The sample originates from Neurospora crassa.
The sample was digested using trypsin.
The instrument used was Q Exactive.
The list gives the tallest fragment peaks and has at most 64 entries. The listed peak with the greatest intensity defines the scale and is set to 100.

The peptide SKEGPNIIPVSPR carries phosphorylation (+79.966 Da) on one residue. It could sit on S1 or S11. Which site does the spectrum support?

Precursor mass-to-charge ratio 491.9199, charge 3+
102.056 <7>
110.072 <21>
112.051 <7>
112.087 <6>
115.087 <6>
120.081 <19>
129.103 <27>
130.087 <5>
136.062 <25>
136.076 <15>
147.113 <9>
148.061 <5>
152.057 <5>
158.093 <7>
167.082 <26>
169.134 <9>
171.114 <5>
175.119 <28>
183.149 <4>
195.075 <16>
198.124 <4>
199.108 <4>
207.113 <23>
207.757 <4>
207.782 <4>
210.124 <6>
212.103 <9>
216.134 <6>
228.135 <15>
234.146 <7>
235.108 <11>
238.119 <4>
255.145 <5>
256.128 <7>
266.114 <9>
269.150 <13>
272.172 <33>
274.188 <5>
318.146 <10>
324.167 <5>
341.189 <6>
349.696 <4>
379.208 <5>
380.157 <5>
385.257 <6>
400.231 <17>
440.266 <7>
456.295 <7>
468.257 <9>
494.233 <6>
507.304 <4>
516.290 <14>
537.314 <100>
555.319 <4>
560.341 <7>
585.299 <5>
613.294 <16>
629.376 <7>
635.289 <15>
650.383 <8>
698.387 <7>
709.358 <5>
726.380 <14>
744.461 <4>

S11 accounts for b6 at 613.294, y5 at 635.289 and b7 at 726.380, which S1 cannot do. The peptide is SKEGPNIIPVS(+79.97)PR; the site is S11.

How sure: almost certain
Peak labels: 102.056 (imm(E)), 112.087 (imm(R-NH3)), 158.093 (y1-NH3), 175.119 (y1), 198.124 (b2-H2O), 199.108 (b2-NH3), 216.134 (b2), 255.145 (y2-NH3), 272.172 (y2), 318.146 (y5++), 341.189 (y3-H3PO4), 440.266 (y4-H3PO4), 537.314 (y5-H3PO4), 585.299 (a6), 613.294 (b6), 635.289 (y5), 698.387 (a7), 709.358 (b7-NH3), 726.380 (b7)